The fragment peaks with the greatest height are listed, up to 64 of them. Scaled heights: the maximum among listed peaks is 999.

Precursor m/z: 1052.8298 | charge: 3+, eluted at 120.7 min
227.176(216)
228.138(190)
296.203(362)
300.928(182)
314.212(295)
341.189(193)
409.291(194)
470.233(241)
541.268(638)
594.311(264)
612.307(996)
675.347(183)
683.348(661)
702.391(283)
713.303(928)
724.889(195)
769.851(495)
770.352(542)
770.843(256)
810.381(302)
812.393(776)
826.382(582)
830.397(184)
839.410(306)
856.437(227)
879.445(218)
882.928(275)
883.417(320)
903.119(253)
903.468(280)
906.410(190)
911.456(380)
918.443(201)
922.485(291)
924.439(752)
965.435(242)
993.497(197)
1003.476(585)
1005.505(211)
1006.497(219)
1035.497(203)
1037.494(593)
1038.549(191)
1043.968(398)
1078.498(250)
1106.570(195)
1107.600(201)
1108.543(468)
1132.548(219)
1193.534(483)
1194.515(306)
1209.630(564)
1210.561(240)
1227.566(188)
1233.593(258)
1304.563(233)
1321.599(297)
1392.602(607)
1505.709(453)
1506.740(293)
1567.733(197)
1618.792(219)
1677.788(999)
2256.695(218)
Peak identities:
* 713.303 = b12++
* 769.851 = b13++
* 770.352 = b13++ 13C
* 826.382 = b14++
* 882.928 = b15++
* 918.443 = b16++
* 1078.498 = y8+
* 1193.534 = y9+
* 1304.563 = y10-NH3+
* 1321.599 = y10+
* 1505.709 = y12+
* 1618.792 = y13+
Sequences that fit:
  KADLHDEEDEQDILLAQDLEDMWEQK [90%]
PTMs: none
Intensity explained: 22%
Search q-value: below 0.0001
Organism: Homo sapiens
Precursor neutral mass: 3155.468 Da
Residues the ladder does not order: K1-D12, L19-K26

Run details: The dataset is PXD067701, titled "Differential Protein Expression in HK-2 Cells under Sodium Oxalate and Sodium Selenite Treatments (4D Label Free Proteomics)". Organism: Homo sapiens. Experimental condition: strain: HK-2; material: cells. Digestion was done with trypsin. These are HCD spectra acquired on Q Exactive.